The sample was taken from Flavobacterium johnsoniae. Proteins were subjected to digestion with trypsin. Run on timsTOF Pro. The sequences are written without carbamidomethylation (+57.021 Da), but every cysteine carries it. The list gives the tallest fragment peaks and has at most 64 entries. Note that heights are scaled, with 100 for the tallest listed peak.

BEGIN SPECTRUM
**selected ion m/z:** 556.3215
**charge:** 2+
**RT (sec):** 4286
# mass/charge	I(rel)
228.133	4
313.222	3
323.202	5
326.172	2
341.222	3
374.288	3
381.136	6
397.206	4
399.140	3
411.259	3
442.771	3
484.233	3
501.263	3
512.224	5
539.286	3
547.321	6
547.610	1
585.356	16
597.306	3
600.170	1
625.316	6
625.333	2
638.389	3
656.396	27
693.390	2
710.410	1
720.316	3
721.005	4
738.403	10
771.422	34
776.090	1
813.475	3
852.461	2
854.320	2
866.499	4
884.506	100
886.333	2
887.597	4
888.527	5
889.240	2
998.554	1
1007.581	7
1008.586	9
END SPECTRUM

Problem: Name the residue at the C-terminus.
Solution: K, lysine.

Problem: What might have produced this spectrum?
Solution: NILDAPDLLK, confident

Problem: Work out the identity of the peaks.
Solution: 585.356 (y(5)+), 656.396 (y(6)+), 771.422 (y(7)+), 884.506 (y(8)+), 228.133 (b(2)+), 341.222 (b(3)+), 638.389 (y(6)-H2O+), 866.499 (y(8)-H2O+), 323.202 (b(3)-H2O+), 313.222 (a(3)+), 547.321 (p-H2O++), 326.172 (internal PDL), 397.206 (internal LDAP)